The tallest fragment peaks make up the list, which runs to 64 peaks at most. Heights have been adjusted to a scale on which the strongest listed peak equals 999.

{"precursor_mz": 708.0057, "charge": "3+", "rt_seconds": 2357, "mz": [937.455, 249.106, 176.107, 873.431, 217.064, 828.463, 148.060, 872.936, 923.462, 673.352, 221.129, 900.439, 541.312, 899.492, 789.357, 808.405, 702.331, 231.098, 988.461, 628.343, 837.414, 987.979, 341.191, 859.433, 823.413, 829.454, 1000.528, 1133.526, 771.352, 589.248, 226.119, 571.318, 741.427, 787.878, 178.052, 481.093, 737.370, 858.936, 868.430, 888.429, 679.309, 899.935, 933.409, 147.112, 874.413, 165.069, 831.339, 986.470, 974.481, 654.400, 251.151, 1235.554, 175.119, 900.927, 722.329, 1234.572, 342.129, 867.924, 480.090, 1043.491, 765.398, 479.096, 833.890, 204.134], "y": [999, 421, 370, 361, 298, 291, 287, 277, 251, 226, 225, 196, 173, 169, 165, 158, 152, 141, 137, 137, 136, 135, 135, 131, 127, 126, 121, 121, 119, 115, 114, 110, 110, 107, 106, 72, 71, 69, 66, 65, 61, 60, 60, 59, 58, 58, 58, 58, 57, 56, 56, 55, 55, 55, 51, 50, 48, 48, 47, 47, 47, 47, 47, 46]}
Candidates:
* C[Carbamidomethyl]RGQSISVTSIRPC[Carbamidomethyl]AAETQ[Deamidated], probability 99%
Mods: carbamidomethylation on C1, carbamidomethylation on C14 and deamidation on Q19
Chemical formula: C84H144N28O32S2
Precursor mass error: +0.5 ppm
Matched intensity: 43%
Backbone bonds with an ion: 11 of 18
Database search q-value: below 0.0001
Species: Homo sapiens
Measured neutral mass: 2120.995 Da
Residues whose order the peaks leave open: C1-S5, S10-I11, P13-A15
Peak annotations:
148.06	y1+
249.11	y2+
933.41	y8+
1133.53	y10+
1234.57	y11+
589.25	b5+
702.33	b6+
789.36	b7+
888.43	b8+
673.35	b12++
837.41	b15++
872.94	b16++
937.46	b17++
987.98	b18++
231.10	y2-H2O+
771.35	b7-H2O+
873.43	b16++ 13C

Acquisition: Derived from Homo sapiens. Sample details: material: depleted plasma; treatment: adalimumab; clinical group: axial spondyloarthritis, non-responder. The protease here was trypsin. The instrument was Q Exactive HF.